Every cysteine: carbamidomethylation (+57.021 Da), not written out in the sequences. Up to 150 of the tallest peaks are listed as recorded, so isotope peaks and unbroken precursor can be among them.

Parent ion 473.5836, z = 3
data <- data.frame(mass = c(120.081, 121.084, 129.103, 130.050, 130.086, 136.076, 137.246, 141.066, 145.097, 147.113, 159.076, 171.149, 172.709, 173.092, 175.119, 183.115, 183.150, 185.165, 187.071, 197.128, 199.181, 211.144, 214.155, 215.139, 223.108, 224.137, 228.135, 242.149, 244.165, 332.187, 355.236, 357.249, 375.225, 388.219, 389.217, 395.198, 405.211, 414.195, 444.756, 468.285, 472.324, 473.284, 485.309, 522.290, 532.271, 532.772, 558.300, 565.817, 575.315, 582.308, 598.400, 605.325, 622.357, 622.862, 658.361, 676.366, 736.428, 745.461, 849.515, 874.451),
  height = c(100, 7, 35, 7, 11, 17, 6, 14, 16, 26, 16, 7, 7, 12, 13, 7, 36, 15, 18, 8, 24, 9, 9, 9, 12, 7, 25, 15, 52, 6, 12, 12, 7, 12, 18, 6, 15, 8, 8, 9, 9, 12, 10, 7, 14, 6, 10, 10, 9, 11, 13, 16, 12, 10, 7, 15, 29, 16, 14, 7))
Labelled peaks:
147.113	y1 +K
244.165	y2 +P
357.249	y3 +L
485.309	y4 +Q
598.400	y5 +I
745.461	y6 +F
187.071	b2 +GE
414.195	b4 +VQ
129.103	y1-H2O
130.086	y1-NH3
468.285	y4-NH3
558.300	y9-H2O++
159.076	a2
355.236	internal IQL
389.217	internal FIQ
120.081	immonium F
121.084	immonium F isotope
Match: GEVQMEFIQLPK
Estimated confidence: very high, 99%
Calculated monoisotopic mass: 1417.7275 Da
Bonds covered: 8 of 11
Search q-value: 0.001
Protein match: Microtubule-associated protein 2 (Map2, P20357)
Residues: 1196-1207
Species: Mus musculus
Residues whose order the peaks leave open: G1-E2, V3-Q4, M5-E6

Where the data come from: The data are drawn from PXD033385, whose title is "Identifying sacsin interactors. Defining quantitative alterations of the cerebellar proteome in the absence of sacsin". Species listed for the study: Homo sapiens and Mus musculus. Recorded for this sample: strain: C57BL/6; material: cerebellum; genotype: Sacs knockout; extract: whole tissue lysate (8 M urea); method: Orbitrap Exploris 480. The proteins underwent trypsin digestion. Frag. method: HCD.